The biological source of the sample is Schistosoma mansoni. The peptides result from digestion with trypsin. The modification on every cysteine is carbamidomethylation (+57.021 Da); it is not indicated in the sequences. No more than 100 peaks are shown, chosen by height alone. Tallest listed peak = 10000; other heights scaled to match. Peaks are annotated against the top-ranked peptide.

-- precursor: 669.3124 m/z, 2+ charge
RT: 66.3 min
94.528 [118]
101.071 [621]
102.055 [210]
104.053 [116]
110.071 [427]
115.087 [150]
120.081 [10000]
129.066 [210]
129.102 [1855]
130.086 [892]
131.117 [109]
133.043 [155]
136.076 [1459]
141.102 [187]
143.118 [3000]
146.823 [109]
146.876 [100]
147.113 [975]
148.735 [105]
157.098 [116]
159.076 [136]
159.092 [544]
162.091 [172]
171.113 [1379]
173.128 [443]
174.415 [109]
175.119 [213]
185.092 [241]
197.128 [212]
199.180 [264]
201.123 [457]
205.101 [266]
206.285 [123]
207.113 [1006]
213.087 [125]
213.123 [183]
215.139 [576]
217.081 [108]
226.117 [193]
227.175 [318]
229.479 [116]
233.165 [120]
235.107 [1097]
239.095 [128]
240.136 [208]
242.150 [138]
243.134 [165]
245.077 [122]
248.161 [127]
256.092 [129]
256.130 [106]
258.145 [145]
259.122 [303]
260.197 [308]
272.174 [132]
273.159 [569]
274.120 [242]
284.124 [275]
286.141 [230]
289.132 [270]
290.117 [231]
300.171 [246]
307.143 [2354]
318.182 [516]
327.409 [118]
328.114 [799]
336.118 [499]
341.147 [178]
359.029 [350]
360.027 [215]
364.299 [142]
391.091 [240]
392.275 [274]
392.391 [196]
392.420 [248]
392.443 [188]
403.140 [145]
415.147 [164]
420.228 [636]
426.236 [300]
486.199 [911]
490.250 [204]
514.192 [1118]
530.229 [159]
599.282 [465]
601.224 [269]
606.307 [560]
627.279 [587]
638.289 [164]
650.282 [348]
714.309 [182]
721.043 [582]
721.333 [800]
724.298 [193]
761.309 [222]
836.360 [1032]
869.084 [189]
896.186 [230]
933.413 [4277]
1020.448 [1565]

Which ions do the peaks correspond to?
immonium F	120.081
y1-H2O	129.102
y1-NH3	130.086
immonium C(cam)	133.043
a2	143.118
y1	147.113
int SP-CO	157.098
immonium W	159.092
b2	171.113
int SP	185.092
int FS-CO	207.113
int PD	213.087
int FS	235.107
int IC	274.120
y2-H2O	289.132
y2-NH3	290.117
b3-H2O	300.171
y2	307.143
b3	318.182
int PDD	328.114
int SPDD	415.147
y3	420.228
int PDDW	514.192
b6-H2O	599.282
y4	606.307
int PDDWI	627.279
b7-H2O	714.309
y5	721.333
y6	836.360
y7	933.413
y8	1020.448

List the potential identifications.
GLFSPDDWICK
Match probability: 99%